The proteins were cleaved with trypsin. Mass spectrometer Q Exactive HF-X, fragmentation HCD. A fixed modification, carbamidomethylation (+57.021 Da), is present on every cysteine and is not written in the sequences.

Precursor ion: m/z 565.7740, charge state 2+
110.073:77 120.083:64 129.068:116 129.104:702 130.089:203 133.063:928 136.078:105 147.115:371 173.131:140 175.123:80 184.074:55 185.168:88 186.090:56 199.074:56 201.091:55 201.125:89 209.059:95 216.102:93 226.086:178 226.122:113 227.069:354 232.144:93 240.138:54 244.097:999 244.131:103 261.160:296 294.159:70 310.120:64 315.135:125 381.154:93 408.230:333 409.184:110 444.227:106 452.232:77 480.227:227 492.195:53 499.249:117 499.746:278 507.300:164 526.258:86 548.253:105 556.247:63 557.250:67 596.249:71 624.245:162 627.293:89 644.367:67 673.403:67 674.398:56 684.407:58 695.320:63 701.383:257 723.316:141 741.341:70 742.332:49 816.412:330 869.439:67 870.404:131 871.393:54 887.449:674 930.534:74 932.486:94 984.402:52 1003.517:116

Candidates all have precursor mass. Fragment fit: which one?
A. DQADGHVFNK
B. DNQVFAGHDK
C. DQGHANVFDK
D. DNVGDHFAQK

DQADGHVFNK, listed as A.

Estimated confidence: near certain
Peak identities:
147.115 → y1
261.160 → y2
408.230 → y3
507.300 → y4
644.367 → y5
701.383 → y6
816.412 → y7
887.449 → y8
444.227 → y8(2+)
244.097 → b2
315.135 → b3
624.245 → b6
723.316 → b7
129.104 → y1-18
130.089 → y1-17
244.131 → y2-17
869.439 → y8-18
499.249 → y9-18(2+)
499.746 → y9-17(2+)
226.086 → b2-18
227.069 → b2-17
216.102 → a2
596.249 → a6
695.320 → a7
294.159 → int. GHV
310.120 → int. DGH
110.073 → immonium H
120.083 → immonium F